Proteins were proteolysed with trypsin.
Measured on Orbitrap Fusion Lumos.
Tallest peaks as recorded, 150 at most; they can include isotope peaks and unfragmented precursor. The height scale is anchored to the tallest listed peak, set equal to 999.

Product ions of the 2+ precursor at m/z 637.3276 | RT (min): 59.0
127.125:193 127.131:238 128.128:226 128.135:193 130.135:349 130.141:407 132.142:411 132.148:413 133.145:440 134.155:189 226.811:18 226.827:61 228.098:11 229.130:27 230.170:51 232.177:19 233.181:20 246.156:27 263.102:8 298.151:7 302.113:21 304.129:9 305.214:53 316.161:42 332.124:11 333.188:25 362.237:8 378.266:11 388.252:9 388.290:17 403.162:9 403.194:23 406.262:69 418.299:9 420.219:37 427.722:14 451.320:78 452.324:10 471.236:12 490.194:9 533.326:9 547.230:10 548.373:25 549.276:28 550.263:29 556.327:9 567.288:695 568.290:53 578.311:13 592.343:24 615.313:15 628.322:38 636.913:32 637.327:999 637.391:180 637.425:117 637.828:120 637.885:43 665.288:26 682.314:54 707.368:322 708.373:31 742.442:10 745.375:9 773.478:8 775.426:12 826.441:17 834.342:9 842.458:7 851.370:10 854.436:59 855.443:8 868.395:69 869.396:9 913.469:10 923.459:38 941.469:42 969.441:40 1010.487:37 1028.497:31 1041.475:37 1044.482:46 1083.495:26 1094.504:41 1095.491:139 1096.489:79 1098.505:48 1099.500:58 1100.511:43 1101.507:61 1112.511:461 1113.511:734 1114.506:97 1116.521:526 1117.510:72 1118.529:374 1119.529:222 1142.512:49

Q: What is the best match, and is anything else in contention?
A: (+304.21)-TWDFSSAR
Match confidence: almost certain, 99%

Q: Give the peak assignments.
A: 246.16: y2 | 333.19: y3 | 420.22: y4 | 567.29: y5 | 682.31: y6 | 868.40: y7 | 406.26: b1 | 592.34: b2 | 707.37: b3 | 854.44: b4 | 941.47: b5 | 1028.50: b6 | 229.13: y2-NH3 | 316.16: y3-NH3 | 403.19: y4-NH3 | 549.28: y5-H2O | 550.26: y5-NH3 | 665.29: y6-NH3 | 851.37: y7-NH3 | 923.46: b5-H2O | 1010.49: b6-H2O | 378.27: a1 | 826.44: a4 | 913.47: a5 | 628.32: precursor-H2O^2+ | 637.33: precursor^2+ | 305.21: cleaved tag | 127.13: tag reporter | 127.13: tag reporter | 128.13: tag reporter | 128.14: tag reporter | 130.14: tag reporter | 130.14: tag reporter | 132.14: tag reporter | 132.15: tag reporter | 133.15: tag reporter | 134.16: tag reporter | 568.29: y5 M+1 | 637.83: precursor^2+ M+1 | 708.37: b3 M+1 | 855.44: b4 M+1 | 869.40: y7 M+1

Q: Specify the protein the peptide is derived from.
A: ABC-type transport system involved in gliding motility (gldG, Q6MP41), residues 94 to 101.

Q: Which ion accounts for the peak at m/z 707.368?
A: The ion observed at m/z 707.368 is b3. It represents the first 3 residues (TWD), charge 1+.

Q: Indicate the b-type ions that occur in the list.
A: b1, b2, b3, b4, b5 and b6.

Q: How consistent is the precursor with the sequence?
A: The m/z calculates to 637.3284, so the error is -1.3 ppm.